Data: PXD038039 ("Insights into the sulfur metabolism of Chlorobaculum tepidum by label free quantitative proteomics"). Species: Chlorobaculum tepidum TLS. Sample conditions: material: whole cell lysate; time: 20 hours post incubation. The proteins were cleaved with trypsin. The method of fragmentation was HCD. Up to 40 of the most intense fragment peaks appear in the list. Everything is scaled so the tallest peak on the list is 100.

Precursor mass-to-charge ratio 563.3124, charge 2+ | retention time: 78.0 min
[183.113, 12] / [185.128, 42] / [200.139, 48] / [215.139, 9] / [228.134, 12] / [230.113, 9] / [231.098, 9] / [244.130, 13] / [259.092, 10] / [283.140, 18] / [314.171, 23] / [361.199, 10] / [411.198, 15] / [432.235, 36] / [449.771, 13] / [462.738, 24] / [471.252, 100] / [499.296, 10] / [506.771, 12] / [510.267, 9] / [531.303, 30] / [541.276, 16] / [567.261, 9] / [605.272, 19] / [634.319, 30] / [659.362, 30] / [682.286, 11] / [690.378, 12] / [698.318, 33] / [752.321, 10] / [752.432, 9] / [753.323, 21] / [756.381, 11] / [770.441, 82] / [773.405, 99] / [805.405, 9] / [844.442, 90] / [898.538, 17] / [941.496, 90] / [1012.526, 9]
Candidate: IAPANQVAWR
Posterior probability: 0.99
Modifications: none
Precursor mass error: +1.0 ppm
Matched intensity: 64%
Backbone bonds with an ion: 8 of 9
Protein match: Uncharacterized protein (CT1346, Q8KCR7)
Location: 68-77
Protein's organism: Chlorobaculum tepidum
Order taken from the database: W9-R10
Fragment ions: 361.20 y2 | 432.24 y3 | 531.30 y4 | 659.36 y5 | 773.41 y6 | 844.44 y7 | 941.50 y8 | 471.25 y8++ | 1012.53 y9 | 506.77 y9++ | 185.13 b2 | 756.38 y6-NH3 | 462.74 y8-NH3++ | 200.14 internal QV-CO | 228.13 internal QV | 283.14 internal PAN | 411.20 internal PANQ | 510.27 internal PANQV